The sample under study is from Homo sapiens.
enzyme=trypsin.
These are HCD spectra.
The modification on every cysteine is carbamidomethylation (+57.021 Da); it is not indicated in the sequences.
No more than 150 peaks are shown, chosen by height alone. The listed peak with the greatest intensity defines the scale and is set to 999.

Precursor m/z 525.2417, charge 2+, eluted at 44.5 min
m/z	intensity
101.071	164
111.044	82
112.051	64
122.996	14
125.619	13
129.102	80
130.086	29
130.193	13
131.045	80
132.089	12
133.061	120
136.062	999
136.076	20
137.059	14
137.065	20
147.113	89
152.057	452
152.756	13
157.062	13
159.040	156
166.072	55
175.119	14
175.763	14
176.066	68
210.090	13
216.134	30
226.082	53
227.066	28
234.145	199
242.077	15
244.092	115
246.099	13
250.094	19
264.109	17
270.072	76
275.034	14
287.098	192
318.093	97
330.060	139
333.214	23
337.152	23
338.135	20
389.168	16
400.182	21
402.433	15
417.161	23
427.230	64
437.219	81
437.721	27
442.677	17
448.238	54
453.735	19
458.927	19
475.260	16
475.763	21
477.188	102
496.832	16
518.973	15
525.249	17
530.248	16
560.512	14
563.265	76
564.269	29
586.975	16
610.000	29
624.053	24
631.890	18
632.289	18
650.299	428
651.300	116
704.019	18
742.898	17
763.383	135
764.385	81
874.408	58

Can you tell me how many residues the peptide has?
9 amino acid residues.

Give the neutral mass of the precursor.
Taking the proton mass 1.00728 off the m/z and then multiplying by 2 gives 1048.469 Da.

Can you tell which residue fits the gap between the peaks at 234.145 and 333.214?
Here the gap is 99.069, a match for valine (V) with its residue mass of 99.068.

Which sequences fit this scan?
(+43.01)-DQLSDDVSK (0.99)

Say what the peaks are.
y6+ at 650.299, y2+ at 234.145, b2+ at 287.098, immonium Q at 101.071, b1+ at 159.040, y7+ at 763.383, y6+ 13C at 651.300, SDD internal at 318.093, y1+ at 147.113, y7+ 13C at 764.385, y8-H2O++ at 437.219, y1-H2O+ at 129.102, a1+ at 131.045, y5+ at 563.265, b2-NH3+ at 270.072, y8-NH3+ at 874.408, y4+ at 448.238, y2-H2O+ at 216.134, y5+ 13C at 564.269, y1-NH3+ at 130.086, y8-H2O++ 13C at 437.721, y3+ at 333.214, SDDV internal at 417.161, b3+ at 400.182, y6-H2O+ at 632.289

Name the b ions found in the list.
b1, b2 and b3.

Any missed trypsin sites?
Missed sites: 0.

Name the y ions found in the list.
y1, y2, y3, y4, y5, y6 and y7.

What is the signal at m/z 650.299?
The annotation at m/z 650.299 is y6+, which stands for the last 6 residues (SDDVSK), charge 1+.